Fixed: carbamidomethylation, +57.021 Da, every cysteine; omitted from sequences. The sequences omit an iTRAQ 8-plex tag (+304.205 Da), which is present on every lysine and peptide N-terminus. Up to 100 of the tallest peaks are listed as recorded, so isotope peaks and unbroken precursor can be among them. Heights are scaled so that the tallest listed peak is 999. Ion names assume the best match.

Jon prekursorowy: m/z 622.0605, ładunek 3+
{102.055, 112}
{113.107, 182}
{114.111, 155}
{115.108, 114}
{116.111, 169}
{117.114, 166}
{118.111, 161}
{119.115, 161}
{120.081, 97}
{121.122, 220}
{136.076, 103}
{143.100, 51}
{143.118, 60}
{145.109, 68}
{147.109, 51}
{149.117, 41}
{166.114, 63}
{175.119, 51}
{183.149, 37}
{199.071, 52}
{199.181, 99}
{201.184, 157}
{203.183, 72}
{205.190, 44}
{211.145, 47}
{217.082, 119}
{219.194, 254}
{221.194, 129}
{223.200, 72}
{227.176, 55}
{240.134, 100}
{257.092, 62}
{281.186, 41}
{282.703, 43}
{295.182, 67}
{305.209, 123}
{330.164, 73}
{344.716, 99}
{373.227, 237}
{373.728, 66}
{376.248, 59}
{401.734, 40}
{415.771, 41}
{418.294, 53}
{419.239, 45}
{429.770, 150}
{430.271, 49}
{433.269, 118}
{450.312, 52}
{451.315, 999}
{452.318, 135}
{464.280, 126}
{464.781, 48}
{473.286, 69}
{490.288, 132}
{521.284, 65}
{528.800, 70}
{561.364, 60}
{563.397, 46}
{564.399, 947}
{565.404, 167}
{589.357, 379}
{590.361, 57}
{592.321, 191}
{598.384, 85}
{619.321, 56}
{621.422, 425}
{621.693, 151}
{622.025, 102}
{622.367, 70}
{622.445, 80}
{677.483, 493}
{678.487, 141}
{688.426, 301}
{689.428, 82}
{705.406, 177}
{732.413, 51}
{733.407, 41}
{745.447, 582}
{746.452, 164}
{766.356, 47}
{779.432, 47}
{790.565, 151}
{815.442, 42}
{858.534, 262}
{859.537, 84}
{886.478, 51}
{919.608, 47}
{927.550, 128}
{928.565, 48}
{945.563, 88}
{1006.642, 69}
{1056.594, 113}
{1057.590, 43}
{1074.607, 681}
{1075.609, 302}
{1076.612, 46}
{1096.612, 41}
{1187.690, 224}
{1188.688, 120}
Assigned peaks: 451.32 -> y1 +K, 564.40 -> y2 +L, 282.70 -> y2++, 677.48 -> y3 +I, 790.57 -> y4 +I, 919.61 -> y5 +E, 1006.64 -> y6 +S, 433.27 -> b1 +Q, 490.29 -> b2 +G, 589.36 -> b3 +V, 688.43 -> b4 +V, 745.45 -> b5 +G, 858.53 -> b6 +I, 945.56 -> b7 +S, 1074.61 -> b8 +E, 1187.69 -> b9 +I, 927.55 -> b7-H2O, 1056.59 -> b8-H2O, 561.36 -> a3, 199.07 -> internal-SE-H2O, 199.18 -> internal-II-CO, 217.08 -> internal-SE, 227.18 -> internal-II, 330.16 -> internal-ISE, 102.06 -> immonium E, 305.21 -> cleaved tag, 113.11 -> tag reporter, 114.11 -> tag reporter, 115.11 -> tag reporter, 116.11 -> tag reporter, 117.11 -> tag reporter, 118.11 -> tag reporter, 119.12 -> tag reporter, 121.12 -> tag reporter, 452.32 -> y1 iso1, 565.40 -> y2 iso1, 590.36 -> b3 iso1, 678.49 -> y3 iso1, 689.43 -> b4 iso1, 746.45 -> b5 iso1, 859.54 -> b6 iso1, 1057.59 -> b8-H2O iso1, 1075.61 -> b8 iso1, 1076.61 -> b8 iso2, 1188.69 -> b9 iso1
Likeliest peptide: QGVVGISEIILK
Assignment confidence: confident
Mods: only the fixed ones; Molecular formula: C71[13C]14H150N20[15N]2O23; Precursor mass error: -3.1 ppm; Share of listed intensity explained: 66%; Cleavages seen: 11 of 11; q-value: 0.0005

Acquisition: organism=Phaeodactylum tricornutum. Conditions of this sample: material: cells. The proteins were cleaved with trypsin. Analysis was carried out on LTQ Orbitrap Velos.